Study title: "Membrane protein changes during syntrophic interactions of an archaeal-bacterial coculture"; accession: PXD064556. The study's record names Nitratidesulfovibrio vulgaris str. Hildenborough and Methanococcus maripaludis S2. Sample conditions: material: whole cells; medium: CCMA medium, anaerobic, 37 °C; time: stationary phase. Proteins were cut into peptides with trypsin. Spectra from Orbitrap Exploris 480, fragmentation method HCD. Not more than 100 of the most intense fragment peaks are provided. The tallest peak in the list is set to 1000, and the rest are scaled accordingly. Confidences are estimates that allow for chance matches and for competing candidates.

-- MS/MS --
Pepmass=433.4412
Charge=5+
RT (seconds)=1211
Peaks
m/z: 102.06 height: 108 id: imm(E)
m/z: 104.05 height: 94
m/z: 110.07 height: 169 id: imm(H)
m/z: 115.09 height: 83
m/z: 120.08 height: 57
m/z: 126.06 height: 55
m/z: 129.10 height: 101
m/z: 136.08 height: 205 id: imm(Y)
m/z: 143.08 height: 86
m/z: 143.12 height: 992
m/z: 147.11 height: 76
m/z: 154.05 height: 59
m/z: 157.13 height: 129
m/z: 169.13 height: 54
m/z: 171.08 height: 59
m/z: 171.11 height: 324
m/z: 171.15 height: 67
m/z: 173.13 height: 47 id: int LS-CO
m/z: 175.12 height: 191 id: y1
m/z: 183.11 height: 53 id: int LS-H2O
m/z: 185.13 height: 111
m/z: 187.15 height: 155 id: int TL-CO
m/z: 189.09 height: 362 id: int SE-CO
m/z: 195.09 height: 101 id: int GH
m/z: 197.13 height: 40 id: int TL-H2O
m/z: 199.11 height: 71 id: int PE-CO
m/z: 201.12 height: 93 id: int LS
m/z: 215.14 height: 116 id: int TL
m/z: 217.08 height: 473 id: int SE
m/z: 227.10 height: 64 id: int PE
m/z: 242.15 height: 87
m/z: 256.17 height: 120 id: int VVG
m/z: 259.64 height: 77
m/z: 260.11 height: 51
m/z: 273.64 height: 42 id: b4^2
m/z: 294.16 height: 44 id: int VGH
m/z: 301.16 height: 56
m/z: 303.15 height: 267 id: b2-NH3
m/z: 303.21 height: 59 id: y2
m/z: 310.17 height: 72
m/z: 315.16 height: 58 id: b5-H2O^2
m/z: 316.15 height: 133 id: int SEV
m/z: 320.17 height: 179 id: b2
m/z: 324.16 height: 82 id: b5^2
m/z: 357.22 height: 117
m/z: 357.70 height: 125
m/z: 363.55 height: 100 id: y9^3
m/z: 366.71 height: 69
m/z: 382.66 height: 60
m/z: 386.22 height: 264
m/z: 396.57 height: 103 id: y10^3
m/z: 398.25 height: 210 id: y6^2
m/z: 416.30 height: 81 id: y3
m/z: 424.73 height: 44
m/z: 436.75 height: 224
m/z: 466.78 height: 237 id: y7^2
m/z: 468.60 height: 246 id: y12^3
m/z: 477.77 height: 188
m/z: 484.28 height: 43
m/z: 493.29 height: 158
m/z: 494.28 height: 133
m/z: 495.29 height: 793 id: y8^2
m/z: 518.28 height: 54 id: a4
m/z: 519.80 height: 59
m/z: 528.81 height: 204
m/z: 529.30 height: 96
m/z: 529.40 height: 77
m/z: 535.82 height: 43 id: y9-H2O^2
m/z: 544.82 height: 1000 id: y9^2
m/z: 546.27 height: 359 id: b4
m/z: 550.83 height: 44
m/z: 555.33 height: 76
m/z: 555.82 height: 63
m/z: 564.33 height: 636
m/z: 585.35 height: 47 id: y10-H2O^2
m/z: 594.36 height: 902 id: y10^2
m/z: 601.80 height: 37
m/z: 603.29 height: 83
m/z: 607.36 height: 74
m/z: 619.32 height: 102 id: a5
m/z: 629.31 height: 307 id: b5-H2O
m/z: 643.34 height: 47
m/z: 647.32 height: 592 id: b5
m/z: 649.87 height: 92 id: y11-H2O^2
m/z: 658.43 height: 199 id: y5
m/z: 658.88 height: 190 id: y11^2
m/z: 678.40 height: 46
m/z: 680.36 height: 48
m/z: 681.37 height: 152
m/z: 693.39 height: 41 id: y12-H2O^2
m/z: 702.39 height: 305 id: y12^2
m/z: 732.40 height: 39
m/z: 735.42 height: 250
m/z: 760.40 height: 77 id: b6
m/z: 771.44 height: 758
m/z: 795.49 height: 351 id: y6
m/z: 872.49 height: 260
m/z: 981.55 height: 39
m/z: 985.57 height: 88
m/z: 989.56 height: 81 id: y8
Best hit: YRPETLSEVVGHHEIIKR, probability 99%
Mods: none | Chemical formula: C96H155N29O28 | Calculated mass: 2162.1596 Da | Precursor mass error: +4.6 ppm | Cleavages seen: 14 of 17 | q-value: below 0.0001 | Protein: Replication factor C small subunit (rfcS, Q6M044) | Residues: 9-26 | Order not shown by the fragments: Y1-R2, P3-E4, E14-I15
Probably mixed in: GIAALTPERIEK (3+, m/z 433.26): y1 147.11, b2 171.11, b3 242.15, y6 771.44, y7 872.49, y8 985.57